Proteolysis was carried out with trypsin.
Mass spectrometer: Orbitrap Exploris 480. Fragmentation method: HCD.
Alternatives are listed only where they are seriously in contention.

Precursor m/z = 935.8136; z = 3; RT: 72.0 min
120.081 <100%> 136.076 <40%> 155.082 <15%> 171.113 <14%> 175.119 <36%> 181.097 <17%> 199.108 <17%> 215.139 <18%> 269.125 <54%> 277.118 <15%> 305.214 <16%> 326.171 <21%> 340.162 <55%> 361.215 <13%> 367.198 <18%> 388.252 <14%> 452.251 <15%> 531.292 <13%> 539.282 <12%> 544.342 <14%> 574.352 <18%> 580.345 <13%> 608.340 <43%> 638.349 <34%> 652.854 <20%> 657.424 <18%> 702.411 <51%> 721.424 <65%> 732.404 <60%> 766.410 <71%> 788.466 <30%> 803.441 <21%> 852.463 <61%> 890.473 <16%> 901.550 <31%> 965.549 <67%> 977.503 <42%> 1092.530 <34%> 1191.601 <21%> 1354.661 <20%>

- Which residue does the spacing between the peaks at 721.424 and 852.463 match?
  The gap amounts to 131.039; the matching residue is methionine (M) at residue mass 131.040.

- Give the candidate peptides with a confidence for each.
  [+304.2071]-M[+15.9949]GVLMLPGNAFYVDSSAPSPYLR
Estimated confidence: 99%
Could also be: none in contention

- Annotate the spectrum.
  Imm-F: 120.081
Imm-Y: 136.076
int(PG): 155.082
y1: 175.119
int(PGN): 269.125
cleaved tag: 305.214
int(PGNA): 340.162
b1: 452.251
y4-NH3: 531.292
b3-CH4SO: 544.342
a3: 580.345
b3: 608.340
b4-CH4SO: 657.424
b4: 721.424
y6: 732.404
b5-CH4SO: 788.466
y7: 803.441
b5: 852.463
y8: 890.473
b6-CH4SO: 901.550
b6: 965.549
y9: 977.503
y10: 1092.530
y11: 1191.601
y12: 1354.661

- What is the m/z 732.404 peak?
  m/z 732.404, ion y6, the last 6 residues (PSPYLR), charge 1+.

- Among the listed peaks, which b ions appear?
  b1, b3, b4, b5 and b6.